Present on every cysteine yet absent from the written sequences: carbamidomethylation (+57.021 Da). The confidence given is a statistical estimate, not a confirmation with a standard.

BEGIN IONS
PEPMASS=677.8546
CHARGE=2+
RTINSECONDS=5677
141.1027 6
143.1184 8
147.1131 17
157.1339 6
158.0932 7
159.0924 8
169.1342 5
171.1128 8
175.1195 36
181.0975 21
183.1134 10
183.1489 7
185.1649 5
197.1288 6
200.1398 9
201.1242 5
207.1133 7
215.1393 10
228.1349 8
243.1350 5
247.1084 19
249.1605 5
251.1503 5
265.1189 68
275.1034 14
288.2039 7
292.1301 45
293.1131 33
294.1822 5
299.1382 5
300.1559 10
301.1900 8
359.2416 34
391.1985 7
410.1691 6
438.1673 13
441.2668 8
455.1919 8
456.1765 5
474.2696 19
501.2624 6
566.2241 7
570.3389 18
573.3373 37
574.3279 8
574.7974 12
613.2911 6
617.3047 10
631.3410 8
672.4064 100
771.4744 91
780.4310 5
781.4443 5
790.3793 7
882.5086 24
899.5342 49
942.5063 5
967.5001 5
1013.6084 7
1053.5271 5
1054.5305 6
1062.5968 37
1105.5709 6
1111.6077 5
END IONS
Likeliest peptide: EYYQVVVDALR 99%
Modified residues: none | Error: +1.3 ppm | Backbone bonds with an ion: 9 of 10 | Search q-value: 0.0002 | Source protein: Serine protease K12H4.7 (A0A8R2QY60) | Position in protein: 213-223 | Precursor neutral mass: 1353.695 Da
Peak assignments: 175.12: y1; 288.20: y2; 359.24: y3; 474.27: y4; 573.34: y5; 672.41: y6; 771.47: y7; 899.53: y8; 1062.60: y9; 293.11: b2; 456.18: b3; 158.09: y1-17; 882.51: y8-17; 441.27: y8-18^2+; 275.10: b2-18; 438.17: b3-18; 566.22: b4-18; 265.12: a2; 200.14: int(QV-28); 228.13: int(QV); 292.13: int(YQ); 300.16: int(DAL); 391.20: int(YQV); 455.19: int(YYQ)

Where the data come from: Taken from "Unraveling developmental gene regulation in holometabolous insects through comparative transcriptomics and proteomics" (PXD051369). Organism(s): Bombyx mori. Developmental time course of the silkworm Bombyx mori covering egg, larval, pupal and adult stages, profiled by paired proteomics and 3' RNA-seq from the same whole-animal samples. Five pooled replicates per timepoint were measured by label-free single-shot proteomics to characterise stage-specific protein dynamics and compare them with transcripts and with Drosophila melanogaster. Sample details: material: whole animal; time: pupa, day 3 post-pupation; stage: pupa. Proteolytic enzyme: trypsin. Precursors were fragmented using HCD; instrument: Orbitrap Exploris 480.